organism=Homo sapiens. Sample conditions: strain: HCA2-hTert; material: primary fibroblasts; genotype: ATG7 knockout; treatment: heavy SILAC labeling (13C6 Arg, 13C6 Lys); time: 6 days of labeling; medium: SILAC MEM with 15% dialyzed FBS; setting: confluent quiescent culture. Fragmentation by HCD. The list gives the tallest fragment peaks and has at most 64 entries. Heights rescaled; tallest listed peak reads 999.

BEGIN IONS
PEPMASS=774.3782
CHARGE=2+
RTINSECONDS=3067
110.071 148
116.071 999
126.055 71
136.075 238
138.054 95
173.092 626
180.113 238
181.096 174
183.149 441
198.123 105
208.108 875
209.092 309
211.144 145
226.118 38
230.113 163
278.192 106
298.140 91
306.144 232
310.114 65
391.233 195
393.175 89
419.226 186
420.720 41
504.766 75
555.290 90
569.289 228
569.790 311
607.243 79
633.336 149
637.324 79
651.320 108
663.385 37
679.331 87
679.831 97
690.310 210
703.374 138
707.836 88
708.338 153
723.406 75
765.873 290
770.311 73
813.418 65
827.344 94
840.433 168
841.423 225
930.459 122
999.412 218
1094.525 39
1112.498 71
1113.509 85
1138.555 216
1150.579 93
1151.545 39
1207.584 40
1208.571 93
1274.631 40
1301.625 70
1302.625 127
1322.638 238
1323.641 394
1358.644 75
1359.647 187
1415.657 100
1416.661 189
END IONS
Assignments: 116.071 -> y1 +P, 173.092 -> y2 +G, 230.113 -> y3 +G, 393.175 -> y4 +Y, 690.310 -> y7 +PAE, 999.412 -> y10 +GDH, 1112.498 -> y11 +L, 1322.638 -> y13 +PL, 226.118 -> b2 +QP, 1207.584 -> y12-H2O, 208.108 -> b2-H2O, 209.092 -> b2-NH3, 306.144 -> b3-NH3, 419.226 -> b4-NH3, 703.374 -> b7-H2O, 840.433 -> b8-H2O, 841.423 -> b8-NH3, 420.720 -> b8-H2O++, 504.766 -> b10-H2O++, 1138.555 -> b11-NH3, 569.289 -> b11-H2O++, 1301.625 -> b12-NH3, 1358.644 -> b13-NH3, 679.331 -> b13-H2O++, 1415.657 -> b14-NH3, 707.836 -> b14-H2O++, 708.338 -> b14-NH3++, 198.123 -> a2, 765.873 -> parent-NH3++, 183.149 -> internal PL-CO, 211.144 -> internal PL, 298.140 -> internal PAE, 310.114 -> internal GDH, 633.336 -> internal PLLGDH, 110.071 -> Imm-H, 136.075 -> Imm-Y, 569.790 -> b11-H2O++ isotope, 679.831 -> b13-H2O++ isotope, 1113.509 -> y11 isotope
Match: QPPLLGDHPAEYGGP (confidence 99%)
Elemental formula: C70H102N18O22
Precursor mass error: +0.2 ppm
Source protein: Heterogeneous nuclear ribonucleoprotein L (HNRNPL, P14866)
Precursor neutral mass: 1546.742 Da
Residues the ladder does not order: Q1-P2, P3-L4, G6-H8, P9-E11